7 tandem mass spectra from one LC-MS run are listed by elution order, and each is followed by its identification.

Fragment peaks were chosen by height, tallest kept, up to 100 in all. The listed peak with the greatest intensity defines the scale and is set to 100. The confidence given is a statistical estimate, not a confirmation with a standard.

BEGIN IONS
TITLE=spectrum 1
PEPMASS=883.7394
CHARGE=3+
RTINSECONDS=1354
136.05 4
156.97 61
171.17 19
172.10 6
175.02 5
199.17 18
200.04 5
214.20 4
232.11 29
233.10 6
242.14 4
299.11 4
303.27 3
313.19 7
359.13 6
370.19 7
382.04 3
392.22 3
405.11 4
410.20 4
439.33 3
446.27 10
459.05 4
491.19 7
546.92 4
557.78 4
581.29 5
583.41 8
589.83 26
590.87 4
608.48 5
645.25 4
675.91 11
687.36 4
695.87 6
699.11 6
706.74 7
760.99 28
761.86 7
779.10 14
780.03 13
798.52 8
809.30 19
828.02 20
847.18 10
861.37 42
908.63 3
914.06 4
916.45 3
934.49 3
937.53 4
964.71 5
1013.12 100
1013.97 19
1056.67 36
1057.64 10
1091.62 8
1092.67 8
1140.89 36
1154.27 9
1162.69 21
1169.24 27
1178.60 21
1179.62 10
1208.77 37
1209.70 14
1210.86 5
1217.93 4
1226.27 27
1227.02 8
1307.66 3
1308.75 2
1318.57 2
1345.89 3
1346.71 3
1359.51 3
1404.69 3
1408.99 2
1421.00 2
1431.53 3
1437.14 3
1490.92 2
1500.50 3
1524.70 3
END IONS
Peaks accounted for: 175.02 is y1, 359.13 is y3, 446.27 is y4, 583.41 is y5, 937.53 is y8, 1178.60 is y11, 589.83 is y11^2+, 1307.66 is y12, 1013.12 is y19^2+, 675.91 is y19^3+, 1056.67 is y20^2+, 1140.89 is y22^2+, 760.99 is y22^3+, 1169.24 is y23^2+, 1226.27 is y24^2+, 199.17 is b2, 313.19 is b3, 370.19 is b4, 171.17 is a2, 156.97 is y1-H2O or b3^2+, 809.30 is y7 or b9, 1179.62 is y11 isotope, 1308.75 is y12 isotope
Putative IDs:
1. VVNGPASPSESTSEEPGSQPEHSPSR (99%)
Modified residues: none | Bonds covered: 12 of 25 | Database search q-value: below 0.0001 | Organism: Mus musculus | Neutral mass: 2648.196 Da | Residues whose order the peaks leave open: P5-A6, P8-E14, P16-S18, Q19-E21, P24-S25

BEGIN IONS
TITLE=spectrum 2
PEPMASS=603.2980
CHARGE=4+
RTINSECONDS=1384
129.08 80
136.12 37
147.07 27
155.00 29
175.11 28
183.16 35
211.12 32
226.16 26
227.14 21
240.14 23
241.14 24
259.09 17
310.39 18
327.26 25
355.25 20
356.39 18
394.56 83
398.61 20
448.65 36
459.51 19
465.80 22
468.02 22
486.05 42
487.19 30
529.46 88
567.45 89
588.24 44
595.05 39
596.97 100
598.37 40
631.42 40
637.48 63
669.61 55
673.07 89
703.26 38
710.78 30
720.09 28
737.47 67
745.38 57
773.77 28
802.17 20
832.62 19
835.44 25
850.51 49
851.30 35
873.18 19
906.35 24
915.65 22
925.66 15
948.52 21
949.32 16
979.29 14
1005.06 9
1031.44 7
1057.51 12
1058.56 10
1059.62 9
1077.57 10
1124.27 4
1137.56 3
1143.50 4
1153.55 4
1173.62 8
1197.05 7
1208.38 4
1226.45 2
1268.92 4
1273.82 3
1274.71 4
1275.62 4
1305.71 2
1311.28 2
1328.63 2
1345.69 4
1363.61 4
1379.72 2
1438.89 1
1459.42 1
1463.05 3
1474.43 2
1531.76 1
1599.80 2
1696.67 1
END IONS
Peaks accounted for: 147.07 is y1, 703.26 is y6, 832.62 is y7, 1057.51 is y9, 529.46 is y9^2+, 1273.82 is y11, 637.48 is y11^2+, 673.07 is y12^2+, 737.47 is y13^2+, 802.17 is y14^2+, 850.51 is y15^2+, 567.45 is y15^3+, 979.29 is y17^2+, 355.25 is b4, 1137.56 is b11, 129.08 is y1-H2O, 327.26 is a4, 1058.56 is y9 isotope
Putative IDs:
1. GSPIVQEPEEASEPKEESSPRK (99%)
Modified residues: none | Bonds covered: 11 of 21 | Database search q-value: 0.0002 | Organism: Mus musculus | Neutral mass: 2409.163 Da | Residues whose order the peaks leave open: G1-I4, Q6-E7, S12-E13, P14-K15, E17-R21

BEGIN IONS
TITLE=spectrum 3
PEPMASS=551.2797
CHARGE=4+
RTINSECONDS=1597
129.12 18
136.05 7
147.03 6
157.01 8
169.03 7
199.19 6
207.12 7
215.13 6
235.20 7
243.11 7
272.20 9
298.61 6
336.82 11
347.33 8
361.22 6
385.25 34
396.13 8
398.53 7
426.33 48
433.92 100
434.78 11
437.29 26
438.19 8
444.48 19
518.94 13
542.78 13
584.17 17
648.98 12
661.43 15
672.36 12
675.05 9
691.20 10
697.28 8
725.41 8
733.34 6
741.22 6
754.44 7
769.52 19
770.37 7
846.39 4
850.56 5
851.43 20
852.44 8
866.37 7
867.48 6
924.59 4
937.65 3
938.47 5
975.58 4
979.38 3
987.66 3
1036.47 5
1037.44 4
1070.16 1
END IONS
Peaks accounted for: 584.17 is y6, 697.28 is y7, 754.44 is y8, 851.43 is y9, 426.33 is y9^2+, 979.38 is y11, 1036.47 is y12, 518.94 is y12^2+, 725.41 is b7, 924.59 is b9, 157.01 is y1-H2O, 852.44 is y9 isotope
Putative IDs:
1. DGKPQAQAQLEGGAPGLGGHGTR (99%)
Modified residues: none | Bonds covered: 8 of 22 | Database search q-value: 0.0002 | Organism: Mus musculus | Neutral mass: 2201.090 Da | Residues whose order the peaks leave open: D1-Q7, A8-Q9, L10-E11, G13-A14, G18-R23

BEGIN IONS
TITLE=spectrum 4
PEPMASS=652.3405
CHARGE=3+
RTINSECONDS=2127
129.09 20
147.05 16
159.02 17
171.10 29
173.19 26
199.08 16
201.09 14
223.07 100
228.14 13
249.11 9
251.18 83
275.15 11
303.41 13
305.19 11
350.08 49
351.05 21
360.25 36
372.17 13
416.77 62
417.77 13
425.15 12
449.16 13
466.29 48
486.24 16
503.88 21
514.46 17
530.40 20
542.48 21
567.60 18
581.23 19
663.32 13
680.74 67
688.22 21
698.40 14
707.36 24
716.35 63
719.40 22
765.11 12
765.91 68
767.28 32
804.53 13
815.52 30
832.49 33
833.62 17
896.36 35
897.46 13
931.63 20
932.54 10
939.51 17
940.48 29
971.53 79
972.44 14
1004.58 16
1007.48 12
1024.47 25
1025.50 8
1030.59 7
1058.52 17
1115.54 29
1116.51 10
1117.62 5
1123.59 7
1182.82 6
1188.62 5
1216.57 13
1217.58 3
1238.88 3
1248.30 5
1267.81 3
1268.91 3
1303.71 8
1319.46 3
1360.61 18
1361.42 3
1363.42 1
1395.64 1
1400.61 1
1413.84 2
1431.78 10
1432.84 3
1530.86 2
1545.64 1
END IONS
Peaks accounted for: 466.29 is y3, 581.23 is y4, 767.28 is y6, 896.36 is y7, 1024.47 is y8, 1123.59 is y9, 719.40 is b7, 360.25 is b7^2+, 832.49 is b8, 416.77 is b8^2+, 931.63 is b9, 530.40 is b10^2+, 1188.62 is b11, 688.22 is b13^2+, 663.32 is y5-NH3, 1007.48 is y8-NH3, 503.88 is y8-H2O^2+, 940.48 is y16-H2O^2+, 449.16 is y3-NH3 or y7^2+, 833.62 is b8 isotope, 897.46 is y7 isotope, 932.54 is b9 isotope, 1025.50 is y8 isotope
Putative IDs:
1. GHRGPTLLVQESVDYQR (99%)
Modified residues: none | Bonds covered: 7 of 16 | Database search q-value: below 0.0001 | Organism: Mus musculus | Neutral mass: 1954.000 Da | Residues whose order the peaks leave open: G1-L7, S12-V13, Y15-R17

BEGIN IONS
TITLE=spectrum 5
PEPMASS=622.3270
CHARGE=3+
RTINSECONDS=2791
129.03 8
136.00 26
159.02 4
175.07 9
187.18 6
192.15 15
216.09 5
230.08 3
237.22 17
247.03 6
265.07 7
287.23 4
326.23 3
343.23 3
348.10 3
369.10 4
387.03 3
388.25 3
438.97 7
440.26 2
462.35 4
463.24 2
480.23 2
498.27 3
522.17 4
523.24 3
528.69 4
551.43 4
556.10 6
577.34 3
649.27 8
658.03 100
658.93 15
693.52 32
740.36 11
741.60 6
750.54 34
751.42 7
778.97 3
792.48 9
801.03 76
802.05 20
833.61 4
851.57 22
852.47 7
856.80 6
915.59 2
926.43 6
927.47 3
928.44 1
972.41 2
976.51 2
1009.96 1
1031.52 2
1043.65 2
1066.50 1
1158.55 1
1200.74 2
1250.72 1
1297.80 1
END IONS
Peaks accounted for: 175.07 is y1, 343.23 is y3, 658.03 is y13^2+, 693.52 is y14^2+, 750.54 is y15^2+, 801.03 is y16^2+, 851.57 is y17^2+, 265.07 is b2, 480.23 is b4, 551.43 is b5, 326.23 is y3-NH3, 247.03 is b2-H2O, 348.10 is b3-H2O, 237.22 is a2, 136.00 is Y immonium
Putative IDs:
1. YTTNAPGGFRVASLSPAR (90%)
Modified residues: none | Bonds covered: 7 of 17 | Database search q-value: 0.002 | Organism: Mus musculus | Neutral mass: 1863.959 Da | Residues whose order the peaks leave open: P6-S15, P16-A17

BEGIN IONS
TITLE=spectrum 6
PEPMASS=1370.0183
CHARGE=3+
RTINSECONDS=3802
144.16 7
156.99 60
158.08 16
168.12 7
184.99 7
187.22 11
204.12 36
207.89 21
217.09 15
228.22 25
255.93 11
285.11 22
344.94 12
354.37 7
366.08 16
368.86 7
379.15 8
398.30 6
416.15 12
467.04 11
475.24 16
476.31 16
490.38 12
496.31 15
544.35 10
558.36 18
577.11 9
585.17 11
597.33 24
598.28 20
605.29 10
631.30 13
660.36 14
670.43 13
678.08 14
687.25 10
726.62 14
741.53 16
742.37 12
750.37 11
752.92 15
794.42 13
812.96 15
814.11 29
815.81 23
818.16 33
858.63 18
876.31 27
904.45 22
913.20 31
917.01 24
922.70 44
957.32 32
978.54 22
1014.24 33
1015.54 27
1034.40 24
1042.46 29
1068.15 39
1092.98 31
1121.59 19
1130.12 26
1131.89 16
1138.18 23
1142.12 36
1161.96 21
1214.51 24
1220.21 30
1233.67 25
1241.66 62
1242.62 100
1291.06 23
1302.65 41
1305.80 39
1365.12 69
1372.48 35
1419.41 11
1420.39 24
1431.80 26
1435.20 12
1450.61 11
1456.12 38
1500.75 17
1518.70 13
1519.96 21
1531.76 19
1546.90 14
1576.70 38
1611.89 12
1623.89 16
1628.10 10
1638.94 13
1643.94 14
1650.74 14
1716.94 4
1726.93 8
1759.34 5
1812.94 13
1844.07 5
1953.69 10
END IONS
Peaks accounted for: 204.12 is y2, 475.24 is y4, 1643.94 is y16, 978.54 is y19^2+, 1014.24 is y20^2+, 1241.66 is y24^2+, 1305.80 is y25^2+, 1420.39 is y27^2+, 1456.12 is y28^2+, 1519.96 is y29^2+, 1576.70 is y30^2+, 228.22 is b2, 285.11 is b3, 957.32 is b9, 814.11 is b15^2+, 1302.65 is b37^3+, 1068.15 is b20-H2O^2+, 1042.46 is a10, 687.25 is y6 or a7
Putative IDs:
1. VQGEADDLEIKAQTQPDDQAIQAGSTQGLQEGVLVRDGK (90%)
Modified residues: none | Bonds covered: 13 of 38 | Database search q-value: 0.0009 | Organism: Mus musculus | Neutral mass: 4107.033 Da | Residues whose order the peaks leave open: V1-Q2, E4-E9, Q13-T14, P16-Q19, I21-A23, G24-V35, R36-D37, G38-K39

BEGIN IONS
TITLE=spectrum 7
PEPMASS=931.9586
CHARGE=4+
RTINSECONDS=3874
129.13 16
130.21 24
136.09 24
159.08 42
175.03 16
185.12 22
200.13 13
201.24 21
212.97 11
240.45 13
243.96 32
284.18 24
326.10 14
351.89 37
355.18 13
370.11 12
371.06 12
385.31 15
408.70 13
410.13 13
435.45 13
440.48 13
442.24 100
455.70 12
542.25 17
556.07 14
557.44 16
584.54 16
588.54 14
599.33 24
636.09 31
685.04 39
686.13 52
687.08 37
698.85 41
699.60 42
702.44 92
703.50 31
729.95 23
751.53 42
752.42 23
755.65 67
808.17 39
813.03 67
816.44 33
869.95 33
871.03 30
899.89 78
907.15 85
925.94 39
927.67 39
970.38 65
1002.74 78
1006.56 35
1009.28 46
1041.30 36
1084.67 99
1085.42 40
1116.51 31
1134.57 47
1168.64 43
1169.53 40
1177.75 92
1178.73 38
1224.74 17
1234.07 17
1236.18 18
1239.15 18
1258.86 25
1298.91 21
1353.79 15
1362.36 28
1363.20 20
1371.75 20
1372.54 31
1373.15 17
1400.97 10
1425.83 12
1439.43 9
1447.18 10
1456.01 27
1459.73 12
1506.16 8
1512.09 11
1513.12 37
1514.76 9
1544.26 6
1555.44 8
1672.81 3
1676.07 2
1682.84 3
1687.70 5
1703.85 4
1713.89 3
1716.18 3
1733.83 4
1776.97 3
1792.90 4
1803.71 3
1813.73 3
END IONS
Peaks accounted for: 175.03 is y1, 442.24 is y4, 702.44 is y6, 351.89 is y6^2+, 816.44 is y7, 408.70 is y7^2+, 1002.74 is y8, 1371.75 is y12, 729.95 is y13^2+, 1672.81 is y15, 385.31 is b3, 370.11 is b6^2+, 698.85 is b12^2+, 755.65 is b13^2+, 813.03 is b14^2+, 869.95 is b15^2+, 599.33 is b16^3+, 685.04 is b18^3+, 1084.67 is b19^2+, 1177.75 is b21^2+, 1362.36 is b25^2+, 1512.09 is b27^2+, 129.13 is a1, 927.67 is prec-H2O^4+, 136.09 is Y immonium, 159.08 is W immonium, 703.50 is y6 isotope
Putative IDs:
1. RLDRTPSQQSNILDNGQEDVSPSGQWNPYPLGR (99%)
Modified residues: none | Bonds covered: 16 of 32 | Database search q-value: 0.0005 | Organism: Mus musculus | Neutral mass: 3723.805 Da | Residues whose order the peaks leave open: R1-D3, R4-P6, S7-I12, Q17-E18, P22-Q25, P28-Y29, P30-G32

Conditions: The sample was obtained from Mus musculus. Recorded for this sample: strain: Swiss; material: brain synaptic membrane fraction; time: postnatal day 15. The protease here was trypsin. Spectra from Orbitrap Fusion, fragmentation method HCD. MS2 resolution: low (0.5 m/z tolerance).